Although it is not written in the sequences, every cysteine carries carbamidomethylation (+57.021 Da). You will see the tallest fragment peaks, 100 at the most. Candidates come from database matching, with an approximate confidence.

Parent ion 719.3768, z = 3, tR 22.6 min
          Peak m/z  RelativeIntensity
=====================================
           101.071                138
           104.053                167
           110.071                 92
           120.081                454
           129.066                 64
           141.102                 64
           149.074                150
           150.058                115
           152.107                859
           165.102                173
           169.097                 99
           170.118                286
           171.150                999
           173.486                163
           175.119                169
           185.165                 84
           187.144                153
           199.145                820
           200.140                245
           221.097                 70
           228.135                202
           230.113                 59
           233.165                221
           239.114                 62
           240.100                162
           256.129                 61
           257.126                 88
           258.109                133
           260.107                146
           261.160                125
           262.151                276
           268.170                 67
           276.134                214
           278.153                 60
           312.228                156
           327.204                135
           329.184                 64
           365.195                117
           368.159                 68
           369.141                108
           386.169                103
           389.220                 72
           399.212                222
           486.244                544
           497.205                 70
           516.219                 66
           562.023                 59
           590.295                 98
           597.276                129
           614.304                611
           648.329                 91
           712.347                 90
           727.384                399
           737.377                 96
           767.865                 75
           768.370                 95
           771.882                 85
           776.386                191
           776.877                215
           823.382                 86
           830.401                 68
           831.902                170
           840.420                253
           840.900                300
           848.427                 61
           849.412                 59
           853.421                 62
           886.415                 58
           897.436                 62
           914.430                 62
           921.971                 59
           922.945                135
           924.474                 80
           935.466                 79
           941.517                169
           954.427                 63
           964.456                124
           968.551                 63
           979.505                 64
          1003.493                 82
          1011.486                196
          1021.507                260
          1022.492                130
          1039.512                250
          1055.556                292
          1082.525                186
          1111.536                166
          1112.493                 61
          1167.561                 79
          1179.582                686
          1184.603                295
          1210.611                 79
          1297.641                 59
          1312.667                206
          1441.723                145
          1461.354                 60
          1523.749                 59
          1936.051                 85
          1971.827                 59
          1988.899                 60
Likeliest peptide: VVIFQQEQENK[hydroxyisobutyryl]IQSHSR (0.90)
Monoisotopic mass: 2155.1022 Da; Precursor mass error: +3.0 ppm; Matched intensity: 53%; From protein: Serine/threonine-protein phosphatase 2A 55 kDa regulatory subunit B alpha isoform (Ppp2r2a, Q6P1F6); Precursor neutral mass: 2155.109 Da; Order not shown by the fragments: none
Identified fragments:
175.119: y1
262.151: y2
399.212: y3
486.244: y4
614.304: y5
727.384: y6
941.517: y7
1055.556: y8
1184.603: y9
1312.667: y10
1441.723: y11
849.412: y13^2+
922.945: y14^2+
979.505: y15^2+
199.145: b2
312.228: b3
597.276: y5-NH3
1167.561: y9-NH3
648.329: y10-NH3^2+
712.347: y11-H2O^2+
776.386: y12-H2O^2+
776.877: y12-NH3^2+
840.420: y13-H2O^2+
840.900: y13-NH3^2+
914.430: y14-NH3^2+
171.150: a2
230.113: QE-CO internal
233.165: IF-CO internal
240.100: QE-H2O internal
257.126: QQ internal
258.109: QE internal
261.160: IF internal
276.134: FQ internal
329.184: NK[hydroxyisobutyryl] internal
368.159: QQE-H2O internal
386.169: QQE internal
389.220: IFQ internal
101.071: Imm-Q
110.071: Imm-H
120.081: Imm-F

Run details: The analysed material came from Mus musculus. Protease for the digest: trypsin. Spectra were acquired by HCD fragmentation; the instrument was Q Exactive Plus.